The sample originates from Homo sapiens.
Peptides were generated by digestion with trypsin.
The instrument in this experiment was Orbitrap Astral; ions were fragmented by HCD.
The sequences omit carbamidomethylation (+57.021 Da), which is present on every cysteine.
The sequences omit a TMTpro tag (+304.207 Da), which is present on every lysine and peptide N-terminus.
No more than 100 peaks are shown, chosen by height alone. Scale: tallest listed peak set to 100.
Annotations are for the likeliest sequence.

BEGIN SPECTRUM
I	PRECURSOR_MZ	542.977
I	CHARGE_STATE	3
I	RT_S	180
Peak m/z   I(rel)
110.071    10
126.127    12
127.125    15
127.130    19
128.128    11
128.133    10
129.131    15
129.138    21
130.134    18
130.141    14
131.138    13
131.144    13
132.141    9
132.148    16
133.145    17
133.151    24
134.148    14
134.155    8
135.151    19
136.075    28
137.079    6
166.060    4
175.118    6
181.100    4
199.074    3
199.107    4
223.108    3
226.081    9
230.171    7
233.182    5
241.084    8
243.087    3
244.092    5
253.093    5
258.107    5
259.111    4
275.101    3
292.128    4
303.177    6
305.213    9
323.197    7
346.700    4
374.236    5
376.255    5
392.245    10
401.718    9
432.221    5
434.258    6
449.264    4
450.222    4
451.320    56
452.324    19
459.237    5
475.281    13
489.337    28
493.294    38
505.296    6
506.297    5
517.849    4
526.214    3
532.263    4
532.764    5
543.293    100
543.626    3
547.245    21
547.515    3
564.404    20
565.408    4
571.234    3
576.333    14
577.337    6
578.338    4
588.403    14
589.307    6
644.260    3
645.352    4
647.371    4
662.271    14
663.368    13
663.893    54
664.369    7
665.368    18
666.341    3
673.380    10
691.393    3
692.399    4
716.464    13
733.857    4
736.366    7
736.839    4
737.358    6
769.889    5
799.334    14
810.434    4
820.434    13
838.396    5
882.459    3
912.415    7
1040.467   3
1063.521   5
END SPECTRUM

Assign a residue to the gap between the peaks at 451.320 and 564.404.
The gap is 113.084, which matches leucine or isoleucine (L/I), residue mass 113.084.

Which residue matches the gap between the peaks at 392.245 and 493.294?
Gap of 101.049 observed, consistent with residue mass 101.048 for threonine (T).

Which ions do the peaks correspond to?
m/z 451.32: y1 +K
m/z 564.40: y2 +L
m/z 392.25: b1 +S
m/z 493.29: b2 +T
m/z 691.39: b4 +PT
m/z 820.43: b5 +E
m/z 1063.52: b7 +NE
m/z 475.28: b2-H2O
m/z 673.38: b4-H2O
m/z 571.23: PTENE internal
m/z 305.21: cleaved tag
m/z 126.13: reporter ion
m/z 127.13: reporter ion
m/z 127.13: reporter ion
m/z 128.13: reporter ion
m/z 128.13: reporter ion
m/z 129.13: reporter ion
m/z 129.14: reporter ion
m/z 130.13: reporter ion
m/z 130.14: reporter ion
m/z 131.14: reporter ion
m/z 131.14: reporter ion
m/z 132.14: reporter ion
m/z 132.15: reporter ion
m/z 133.15: reporter ion
m/z 133.15: reporter ion
m/z 134.15: reporter ion
m/z 134.16: reporter ion
m/z 135.15: reporter ion
m/z 452.32: y1 iso1
m/z 565.41: y2 iso1

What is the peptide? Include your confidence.
STPTENELK
Match probability: 0.99
Next best: none

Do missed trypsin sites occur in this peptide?
Count: 0.